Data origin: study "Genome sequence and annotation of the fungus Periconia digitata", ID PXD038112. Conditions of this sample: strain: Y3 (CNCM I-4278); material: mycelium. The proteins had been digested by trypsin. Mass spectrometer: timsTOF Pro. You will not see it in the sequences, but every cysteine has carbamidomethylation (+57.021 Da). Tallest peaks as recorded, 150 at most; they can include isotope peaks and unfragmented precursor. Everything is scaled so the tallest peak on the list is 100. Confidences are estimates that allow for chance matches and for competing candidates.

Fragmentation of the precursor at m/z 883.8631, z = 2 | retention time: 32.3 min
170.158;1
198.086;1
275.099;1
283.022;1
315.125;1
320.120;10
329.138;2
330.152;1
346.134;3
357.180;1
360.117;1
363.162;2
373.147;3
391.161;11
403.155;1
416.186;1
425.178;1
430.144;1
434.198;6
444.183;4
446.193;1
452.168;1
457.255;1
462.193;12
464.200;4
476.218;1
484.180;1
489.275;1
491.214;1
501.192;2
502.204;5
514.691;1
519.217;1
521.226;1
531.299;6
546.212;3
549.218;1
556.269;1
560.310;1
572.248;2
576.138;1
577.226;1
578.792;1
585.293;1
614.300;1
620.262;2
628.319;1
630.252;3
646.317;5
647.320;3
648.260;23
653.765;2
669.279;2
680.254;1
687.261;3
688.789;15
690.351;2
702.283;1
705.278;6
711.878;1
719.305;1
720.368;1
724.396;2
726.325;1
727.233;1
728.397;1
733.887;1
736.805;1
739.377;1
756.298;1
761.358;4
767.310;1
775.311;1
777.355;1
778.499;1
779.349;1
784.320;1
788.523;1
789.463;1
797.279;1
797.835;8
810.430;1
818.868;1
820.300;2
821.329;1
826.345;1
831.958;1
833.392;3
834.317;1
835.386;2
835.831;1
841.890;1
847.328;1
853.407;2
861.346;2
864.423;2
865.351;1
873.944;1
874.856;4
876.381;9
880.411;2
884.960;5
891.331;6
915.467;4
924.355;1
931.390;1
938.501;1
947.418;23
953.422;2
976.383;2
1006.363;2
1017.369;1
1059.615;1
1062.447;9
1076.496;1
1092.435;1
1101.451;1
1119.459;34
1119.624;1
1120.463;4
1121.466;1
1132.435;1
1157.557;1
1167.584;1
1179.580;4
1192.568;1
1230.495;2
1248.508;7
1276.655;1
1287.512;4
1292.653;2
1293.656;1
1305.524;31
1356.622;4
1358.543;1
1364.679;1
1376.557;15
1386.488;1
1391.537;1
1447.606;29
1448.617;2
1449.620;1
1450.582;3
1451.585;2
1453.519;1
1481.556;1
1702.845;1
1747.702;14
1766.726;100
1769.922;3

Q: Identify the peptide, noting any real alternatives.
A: DGFAAGEGDADDDGWLR
Assignment confidence: 0.99

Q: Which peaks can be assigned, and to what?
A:
  531.299 y4
  646.317 y5 +D
  761.358 y6 +D
  876.381 y7 +D
  947.418 y8 +A
  1062.447 y9 +D
  1119.459 y10 +G
  1248.508 y11 +E
  1305.524 y12 +G
  1376.557 y13 +A
  688.789 y13²⁺
  1447.606 y14 +A
  797.835 y15²⁺ +F
  826.345 y16²⁺ +G
  320.120 b3 +DGF
  391.161 b4 +A
  462.193 b5 +A
  519.217 b6 +G
  648.260 b7 +E
  705.278 b8 +G
  820.300 b9 +D
  891.331 b10 +A
  1006.363 b11 +D
  457.255 y3-NH3
  628.319 y5-H2O
  1101.451 y10-H2O
  1230.495 y11-H2O
  1287.512 y12-H2O
  1358.543 y13-H2O
  373.147 b4-H2O
  444.183 b5-H2O
  630.252 b7-H2O
  687.261 b8-H2O
  363.162 a4
  434.198 a5
  620.262 a7
  874.856 p-H2O²⁺
  315.125 internal AGEG
  647.320 y5 iso1
  1120.463 y10 iso1
  1121.466 y10 iso2
  1448.617 y14 iso1
  1449.620 y14 iso2

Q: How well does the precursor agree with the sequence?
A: The deviation from the calculated m/z of 883.8663 is -3.6 ppm.

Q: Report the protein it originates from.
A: Autophagy-related protein 3 (PDIGIT_LOCUS10440, A0A9W4UKG3), residues 101 to 117.